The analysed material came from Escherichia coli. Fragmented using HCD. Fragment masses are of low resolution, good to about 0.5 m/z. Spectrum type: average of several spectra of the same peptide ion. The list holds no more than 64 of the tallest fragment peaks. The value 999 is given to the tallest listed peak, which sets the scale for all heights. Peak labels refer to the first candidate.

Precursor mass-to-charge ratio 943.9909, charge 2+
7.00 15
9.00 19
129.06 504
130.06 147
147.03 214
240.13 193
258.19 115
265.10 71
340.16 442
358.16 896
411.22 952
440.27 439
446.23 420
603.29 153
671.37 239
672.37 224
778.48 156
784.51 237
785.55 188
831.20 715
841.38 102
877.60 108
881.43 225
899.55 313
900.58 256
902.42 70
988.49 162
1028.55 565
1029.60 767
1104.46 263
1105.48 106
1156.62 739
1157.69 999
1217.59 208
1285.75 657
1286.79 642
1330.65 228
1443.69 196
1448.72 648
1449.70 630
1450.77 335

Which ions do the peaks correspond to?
{"129.06": "y1-18", "147.03": "y1", "340.16": "b3", "358.16": "y4", "411.22": "a4", "671.37": "y7", "784.51": "y8", "831.20": "y15(2+)", "841.38": "b7-18", "881.43": "y9-18", "899.55": "y9", "988.49": "b8", "1028.55": "y10", "1156.62": "y11", "1285.75": "y12", "1286.79": "y12 M+1", "1448.72": "y13", "1449.70": "y13 M+1"}

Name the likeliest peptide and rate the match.
#1 Q[-17.0265]DLVYEKEDLLISGPGK 99%

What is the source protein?
NADH-quinone oxidoreductase subunit I (nuoI, P0AFD6), residues 128 to 144.

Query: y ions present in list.
y1, y4, y7, y8, y9, y10, y11, y12, y13 and y15.

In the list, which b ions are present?
b3 and b8.

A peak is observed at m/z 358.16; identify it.
m/z 358.16: y4, the last 4 residues (GPGK), charge 1+.